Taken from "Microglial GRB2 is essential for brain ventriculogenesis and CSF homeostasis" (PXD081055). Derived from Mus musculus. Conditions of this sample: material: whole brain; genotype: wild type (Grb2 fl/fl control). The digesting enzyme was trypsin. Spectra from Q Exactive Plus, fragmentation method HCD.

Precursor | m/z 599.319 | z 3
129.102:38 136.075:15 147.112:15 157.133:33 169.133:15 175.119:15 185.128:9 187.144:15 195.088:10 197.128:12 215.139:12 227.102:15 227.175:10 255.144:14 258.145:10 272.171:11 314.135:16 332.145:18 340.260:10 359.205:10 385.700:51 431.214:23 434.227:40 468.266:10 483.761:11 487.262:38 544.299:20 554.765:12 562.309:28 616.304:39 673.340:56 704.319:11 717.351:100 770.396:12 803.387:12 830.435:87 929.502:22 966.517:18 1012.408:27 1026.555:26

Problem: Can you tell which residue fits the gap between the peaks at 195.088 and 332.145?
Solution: The separation is 137.057, consistent with histidine (H) at residue mass 137.059.

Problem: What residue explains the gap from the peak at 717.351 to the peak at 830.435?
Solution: Spacing 113.084 -> leucine or isoleucine (L/I), residue mass 113.084.

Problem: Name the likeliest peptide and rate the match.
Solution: GHHVLEPPVITEQSPR - 99%

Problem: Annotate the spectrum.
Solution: {"717.351": "y6", "830.435": "y7", "673.340": "b6", "385.700": "b7^2+", "434.227": "b8^2+", "616.304": "y5", "487.262": "y4", "562.309": "y10^2+", "1026.555": "y9", "431.214": "b4", "929.502": "y8", "544.299": "b5", "332.145": "b3", "966.517": "b9", "314.135": "b3-H2O", "187.144": "internal IT-CO", "175.119": "y1", "227.102": "internal EP", "169.133": "internal PV-CO", "255.144": "y2-NH3", "197.128": "internal PV", "215.139": "internal IT", "770.396": "b7", "272.171": "y2", "483.761": "b9^2+", "359.205": "y3", "195.088": "b2"}

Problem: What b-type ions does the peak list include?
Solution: b2, b3, b4, b5, b6, b7, b8 and b9.

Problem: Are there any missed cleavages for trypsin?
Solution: No.

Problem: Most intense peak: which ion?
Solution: Ion: y6. m/z: 717.351. Corresponds to the last 6 residues (TEQSPR), charge 1+.

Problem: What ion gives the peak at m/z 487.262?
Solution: That's y4 at m/z 487.262, in other words the last 4 residues (QSPR), charge 1+.